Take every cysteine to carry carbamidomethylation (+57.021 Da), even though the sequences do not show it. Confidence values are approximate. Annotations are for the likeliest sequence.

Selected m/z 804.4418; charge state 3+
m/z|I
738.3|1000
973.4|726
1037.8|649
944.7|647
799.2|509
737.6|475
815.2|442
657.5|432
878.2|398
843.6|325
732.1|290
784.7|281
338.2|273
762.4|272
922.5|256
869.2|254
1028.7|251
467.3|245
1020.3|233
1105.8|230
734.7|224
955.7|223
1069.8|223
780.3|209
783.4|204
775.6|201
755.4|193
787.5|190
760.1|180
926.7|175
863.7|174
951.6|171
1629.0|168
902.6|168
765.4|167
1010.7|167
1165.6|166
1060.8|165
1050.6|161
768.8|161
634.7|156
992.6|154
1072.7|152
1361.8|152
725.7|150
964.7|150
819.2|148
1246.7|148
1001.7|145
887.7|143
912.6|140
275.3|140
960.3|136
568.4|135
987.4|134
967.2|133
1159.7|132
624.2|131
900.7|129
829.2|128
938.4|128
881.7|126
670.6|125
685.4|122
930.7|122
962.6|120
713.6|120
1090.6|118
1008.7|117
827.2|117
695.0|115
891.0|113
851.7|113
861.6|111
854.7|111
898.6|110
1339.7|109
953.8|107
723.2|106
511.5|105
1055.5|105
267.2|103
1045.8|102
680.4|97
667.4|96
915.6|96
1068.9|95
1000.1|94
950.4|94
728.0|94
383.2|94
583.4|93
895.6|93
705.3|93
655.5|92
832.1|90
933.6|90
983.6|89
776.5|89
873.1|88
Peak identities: y2 +KK (275.3), y6 (657.5), y8 +SV (843.6), y9 +T (944.7), y10 +K (1072.7), y11 +S (1159.7), y12^2+ +S (624.2), y13 +D (1361.8), y16 +PAV (1629.0), y16^2+ (815.2), y18^2+ +SK (922.5), y19^2+ +T (973.4), y20^2+ +E (1037.8), b3 +SLH (338.2), b4 +E (467.3), b5 +T (568.4), b7 +SK (783.4), b9 +PA (951.6), b10 +V (1050.6), b11 +D (1165.6), b11^2+ (583.4), b13 +SS (1339.7), b13^2+ (670.6), b14^2+ +K (734.7), b17^2+ +TSV (878.2), b7-H2O (765.4), b19-H2O^2+ (967.2), b20-H2O^2+ (1010.7), b18^2+ or y9-H2O (926.7)
Assignment: SLHETSKPAVDSSKTSVPVSVKK (firm)
PTMs: none
Elemental formula: C104H179N29O36
Monoisotopic mass: 2410.3068 Da
Mass error: -1.3 ppm
Bond coverage: 13 of 22
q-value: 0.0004
Source protein: Ankyrin-3 isoform X1 (ANK3, A0ABM5G0R0)
Residues: 4283-4305
Taxon: Pogona vitticeps
Measured neutral mass: 2410.304 Da

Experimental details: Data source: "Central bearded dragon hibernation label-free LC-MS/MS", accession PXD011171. This one is from Pogona vitticeps. For digestion, trypsin was used. Acquired on Orbitrap Fusion Lumos. Fragment tolerance: 0.5 m/z.